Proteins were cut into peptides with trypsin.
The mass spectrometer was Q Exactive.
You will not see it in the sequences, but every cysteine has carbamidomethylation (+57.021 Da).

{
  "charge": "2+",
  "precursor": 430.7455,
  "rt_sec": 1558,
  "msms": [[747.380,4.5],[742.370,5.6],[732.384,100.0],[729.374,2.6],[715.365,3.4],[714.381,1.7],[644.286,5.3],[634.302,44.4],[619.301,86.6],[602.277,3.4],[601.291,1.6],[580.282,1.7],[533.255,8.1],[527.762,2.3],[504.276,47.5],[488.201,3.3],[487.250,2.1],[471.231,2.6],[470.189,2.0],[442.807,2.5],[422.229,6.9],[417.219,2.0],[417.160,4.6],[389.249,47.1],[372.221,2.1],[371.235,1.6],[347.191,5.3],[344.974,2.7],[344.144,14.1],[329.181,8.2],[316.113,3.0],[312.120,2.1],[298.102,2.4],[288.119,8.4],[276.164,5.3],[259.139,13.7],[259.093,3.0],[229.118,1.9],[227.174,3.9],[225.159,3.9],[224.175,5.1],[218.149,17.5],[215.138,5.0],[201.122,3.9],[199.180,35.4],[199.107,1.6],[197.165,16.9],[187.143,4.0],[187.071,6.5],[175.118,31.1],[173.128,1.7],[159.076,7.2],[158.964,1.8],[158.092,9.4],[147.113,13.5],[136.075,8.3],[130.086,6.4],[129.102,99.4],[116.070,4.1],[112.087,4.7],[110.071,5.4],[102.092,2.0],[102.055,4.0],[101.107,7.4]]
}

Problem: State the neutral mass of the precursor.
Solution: Applying (m/z − 1.00728) × 2 yields 859.476 Da.

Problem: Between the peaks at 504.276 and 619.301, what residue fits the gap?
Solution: The two peaks differ by 115.025; this matches aspartate (D), residue mass 115.027.

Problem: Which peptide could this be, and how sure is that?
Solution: KLDDLTR (confident, 99%)

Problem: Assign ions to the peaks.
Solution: y1 (175.118); y2 (276.164); y3 (389.249); y4 (504.276); y5 (619.301); y6 (732.384); y1-NH3 (158.092); y2-NH3 (259.139); y3-H2O (371.235); y3-NH3 (372.221); y4-NH3 (487.250); y5-H2O (601.291); y5-NH3 (602.277); y6-H2O (714.381); y6-NH3 (715.365); b2-H2O (224.175); b2-NH3 (225.159); a1 (101.107); p-NH3^2 (422.229); int. LT-CO (187.143); int. LD-CO (201.122); int. LT (215.138); int. LD (229.118); int. LDD (344.144); immonium R-NH3 (112.087)

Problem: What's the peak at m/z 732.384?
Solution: The annotation at m/z 732.384 is y6, which stands for the last 6 residues (LDDLTR), charge 1+.

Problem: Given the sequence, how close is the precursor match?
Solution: The error is +0.1 ppm, given a calculated m/z of 430.7454.

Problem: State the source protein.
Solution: Methyl-accepting chemotaxis protein (FUT82_14470, A0AAE6IVU1, Treponema phagedenis), residues 649 to 655; it is shared, with other genes numbering 7.